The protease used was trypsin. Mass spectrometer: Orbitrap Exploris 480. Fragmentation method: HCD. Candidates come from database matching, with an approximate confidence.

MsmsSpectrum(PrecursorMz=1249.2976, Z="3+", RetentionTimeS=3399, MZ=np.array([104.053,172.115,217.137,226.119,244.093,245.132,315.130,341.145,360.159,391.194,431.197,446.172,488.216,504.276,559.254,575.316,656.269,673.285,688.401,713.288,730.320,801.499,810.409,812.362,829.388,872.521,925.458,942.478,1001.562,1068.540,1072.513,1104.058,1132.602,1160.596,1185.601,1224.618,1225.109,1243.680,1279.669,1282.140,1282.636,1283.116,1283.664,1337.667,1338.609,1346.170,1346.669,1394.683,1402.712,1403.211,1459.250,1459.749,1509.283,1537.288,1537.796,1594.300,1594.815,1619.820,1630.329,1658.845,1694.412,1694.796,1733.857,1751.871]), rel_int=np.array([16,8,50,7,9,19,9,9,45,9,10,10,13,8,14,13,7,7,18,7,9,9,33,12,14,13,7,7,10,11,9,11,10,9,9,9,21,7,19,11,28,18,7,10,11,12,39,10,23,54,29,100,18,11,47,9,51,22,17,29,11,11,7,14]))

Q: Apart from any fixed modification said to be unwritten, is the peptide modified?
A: No modifications to list.

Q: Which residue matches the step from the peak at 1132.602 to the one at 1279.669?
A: The match is phenylalanine (F): gap 147.067, residue mass 147.068.

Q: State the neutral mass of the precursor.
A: Neutral mass: 3744.871 Da; formula: (m/z − 1.00728) × 3.

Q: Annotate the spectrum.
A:
391.194 y3
504.276 y4
575.316 y5
688.401 y6
872.521 y8
1001.562 y9
1132.602 y10
1279.669 y11
1394.683 y12
1619.820 y14
810.409 y14(2+)
1224.618 y21(2+)
1282.140 y22(2+)
1346.170 y23(2+)
1402.712 y24(2+)
1459.250 y25(2+)
1537.288 y27(2+)
1594.300 y28(2+)
245.132 b2
360.159 b3
431.197 b4
488.216 b5
559.254 b6
730.320 b8
829.388 b9
942.478 b10
656.269 b7-NH3
713.288 b8-NH3
812.362 b9-NH3
925.458 b10-NH3
1104.058 b21-NH3(2+)
1225.109 b23-H2O(2+)
217.137 a2
226.119 PQ internal
244.093 QD internal
315.130 DAGA internal
341.145 PQD internal
104.053 imm M
1282.636 y22(2+) M+1
1346.669 y23(2+) M+1
1403.211 y24(2+) M+1

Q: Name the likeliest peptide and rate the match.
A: MLDAGANGVLLQDELARMDIPQDFMEAILALRTD 0.99